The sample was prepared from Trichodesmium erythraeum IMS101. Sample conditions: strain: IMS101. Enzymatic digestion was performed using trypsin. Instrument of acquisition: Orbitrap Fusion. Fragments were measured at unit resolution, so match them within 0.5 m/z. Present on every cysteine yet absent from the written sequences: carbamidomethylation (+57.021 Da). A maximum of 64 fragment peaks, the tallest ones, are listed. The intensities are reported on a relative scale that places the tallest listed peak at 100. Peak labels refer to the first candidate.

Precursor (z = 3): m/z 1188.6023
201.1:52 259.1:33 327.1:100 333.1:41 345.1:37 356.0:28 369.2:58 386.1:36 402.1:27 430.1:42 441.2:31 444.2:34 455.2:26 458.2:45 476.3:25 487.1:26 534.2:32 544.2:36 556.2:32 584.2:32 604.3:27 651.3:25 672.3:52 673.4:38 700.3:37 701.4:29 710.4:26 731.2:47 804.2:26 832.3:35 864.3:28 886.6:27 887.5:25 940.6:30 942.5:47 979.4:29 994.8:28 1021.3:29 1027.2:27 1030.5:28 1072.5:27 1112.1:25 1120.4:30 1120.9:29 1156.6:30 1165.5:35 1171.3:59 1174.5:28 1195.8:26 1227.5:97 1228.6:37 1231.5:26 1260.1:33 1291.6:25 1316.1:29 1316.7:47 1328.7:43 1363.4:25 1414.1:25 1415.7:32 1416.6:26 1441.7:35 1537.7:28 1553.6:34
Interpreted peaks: {"y3+": 333.1, "y6+": 672.3, "y11+": 1227.5, "y12+": 1328.7, "y13+": 1441.7, "y17++": 979.4, "y20++": 1174.5, "y21++": 1231.5, "y22++": 1260.1, "y23++": 1316.7, "y25++": 1415.7, "y27++": 1553.6, "b2+": 201.1, "b4+": 345.1, "b5+": 458.2, "b4-H2O+": 327.1, "y8++ or y4-H2O+": 444.2, "y11+ isotope": 1228.6}
Peptide call: AESGIEFAQLGLFEDRPYVLTPNENTPLESVK
Match confidence: 99%
Modified residues: none | Formula: C160H247N39O53 | Cleavages seen: 14 of 31 | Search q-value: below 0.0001 | Source protein: Arogenate dehydrogenase (NADP) (Tery_2701, Q111D4) | Location: 119-150 | Protein's organism: Trichodesmium erythraeum